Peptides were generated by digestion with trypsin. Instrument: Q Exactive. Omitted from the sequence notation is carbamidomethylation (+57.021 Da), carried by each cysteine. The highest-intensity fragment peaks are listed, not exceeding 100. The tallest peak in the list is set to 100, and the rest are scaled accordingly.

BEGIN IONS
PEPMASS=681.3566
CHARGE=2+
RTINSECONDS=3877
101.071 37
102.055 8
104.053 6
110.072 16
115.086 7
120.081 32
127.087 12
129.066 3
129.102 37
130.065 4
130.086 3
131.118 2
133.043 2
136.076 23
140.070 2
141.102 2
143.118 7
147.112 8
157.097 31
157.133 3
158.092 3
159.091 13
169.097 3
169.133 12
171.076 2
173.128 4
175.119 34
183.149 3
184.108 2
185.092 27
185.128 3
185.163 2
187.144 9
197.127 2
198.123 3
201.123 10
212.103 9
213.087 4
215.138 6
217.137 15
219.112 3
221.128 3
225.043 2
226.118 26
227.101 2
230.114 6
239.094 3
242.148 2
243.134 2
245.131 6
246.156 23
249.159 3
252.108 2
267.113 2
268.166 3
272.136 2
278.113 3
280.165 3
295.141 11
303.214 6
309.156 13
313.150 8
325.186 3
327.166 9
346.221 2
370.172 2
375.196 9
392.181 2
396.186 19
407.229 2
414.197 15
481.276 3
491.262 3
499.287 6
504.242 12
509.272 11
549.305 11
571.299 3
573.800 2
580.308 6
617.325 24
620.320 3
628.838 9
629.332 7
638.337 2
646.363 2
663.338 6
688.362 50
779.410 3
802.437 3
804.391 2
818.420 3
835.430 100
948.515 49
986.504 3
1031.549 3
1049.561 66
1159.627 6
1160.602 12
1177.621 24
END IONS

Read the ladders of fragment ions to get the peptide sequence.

The neutral mass of the precursor (m/z 681.3566, 2+) is 1360.699 Da.

From a start of water plus a proton (19.018), the y ions read from the C-terminal end:
y1 175.119: +156.101 = R
y2 246.156: +71.037 = A
y3 375.196: +129.040 = E
y4 504.242: +129.046 = E
y5 617.325: +113.083 = L/I
y6 688.362: +71.037 = A
y7 835.430: +147.068 = F
y8 948.515: +113.085 = L/I
y9 1049.561: +101.046 = T
y10 1177.621: +128.060 = Q
Between the last y ion and the whole peptide (MH+): 184.08 = a gap that fits P + S (order open)

b-ion ladder, read starting at the N-terminus, from a single proton (1.007):
b2 185.092: +184.085 = a gap that fits P + S (order open)
b3 313.150: +128.058 = Q
b4 414.197: +101.047 = T

Together the steps give [gap 184.085]QTLFALEEAR, with each open stretch written as its mass. L = Leu or Ile.

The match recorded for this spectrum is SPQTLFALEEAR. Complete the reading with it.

SP weighs 184.085, for the gap of 184.085.
The peptide's calculated mass is 1360.699 Da.

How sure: 99%
Fragment annotation:
immonium Q: 101.071
immonium E: 102.055
immonium F: 120.081
a2: 157.097
internal-AL-CO: 157.133
y1-NH3: 158.092
y1: 175.119
b2: 185.092
internal-AL: 185.128
internal-TL-CO: 187.144
internal-TL-H2O: 197.127
internal-PQ-CO: 198.123
internal-QT-H2O: 212.103
internal-TL: 215.138
internal-FA: 219.112
internal-PQ: 226.118
internal-QT: 230.114
internal-LE: 243.134
y2: 246.156
b3-H2O: 295.141
internal-PQT-H2O: 309.156
b3: 313.150
internal-PQT: 327.166
y3: 375.196
b4-H2O: 396.186
b4: 414.197
y4: 504.242
b5-H2O: 509.272
y10-H2O^2+: 580.308
y5: 617.325
y11-H2O^2+: 628.838
y11-NH3^2+: 629.332
y6: 688.362
y7: 835.430
y8: 948.515
y9-H2O: 1031.549
y9: 1049.561
y10-NH3: 1160.602
y10: 1177.621